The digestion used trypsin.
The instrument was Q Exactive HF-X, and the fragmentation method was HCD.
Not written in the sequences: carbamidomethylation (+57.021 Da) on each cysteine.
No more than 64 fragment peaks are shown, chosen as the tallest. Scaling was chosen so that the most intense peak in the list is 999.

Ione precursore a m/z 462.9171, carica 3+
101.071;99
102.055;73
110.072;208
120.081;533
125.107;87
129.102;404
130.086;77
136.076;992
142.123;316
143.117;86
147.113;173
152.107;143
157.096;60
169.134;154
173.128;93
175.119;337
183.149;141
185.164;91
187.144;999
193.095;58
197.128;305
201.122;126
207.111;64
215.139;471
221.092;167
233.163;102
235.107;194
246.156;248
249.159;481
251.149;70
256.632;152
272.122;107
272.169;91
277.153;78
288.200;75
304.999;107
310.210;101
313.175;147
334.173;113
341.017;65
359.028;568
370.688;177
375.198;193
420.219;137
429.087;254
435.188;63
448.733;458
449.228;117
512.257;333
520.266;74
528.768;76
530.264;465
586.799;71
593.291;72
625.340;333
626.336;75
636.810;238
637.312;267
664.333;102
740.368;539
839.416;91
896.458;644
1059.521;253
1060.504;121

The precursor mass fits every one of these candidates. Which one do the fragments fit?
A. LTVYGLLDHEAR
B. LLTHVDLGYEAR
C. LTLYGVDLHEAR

Best fit: C

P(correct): 99%
Fragment assignments: 102.055 (imm E), 110.072 (imm H), 129.102 (int GV-CO), 136.076 (imm Y), 157.096 (int GV), 175.119 (y1), 187.144 (a2), 193.095 (int YG-CO), 197.128 (b2-H2O), 215.139 (b2), 221.092 (int YG), 246.156 (y2), 249.159 (int LY-CO), 251.149 (int LH), 256.632 (y4²⁺), 272.122 (int GVD), 277.153 (int LY), 310.210 (b3-H2O), 313.175 (y5²⁺), 334.173 (int LYG), 370.688 (y6²⁺), 375.198 (y3), 420.219 (y7²⁺), 435.188 (int YGVD), 448.733 (y8²⁺), 512.257 (y4), 530.264 (y9²⁺), 625.340 (y5), 740.368 (y6), 896.458 (y8), 1059.521 (y9)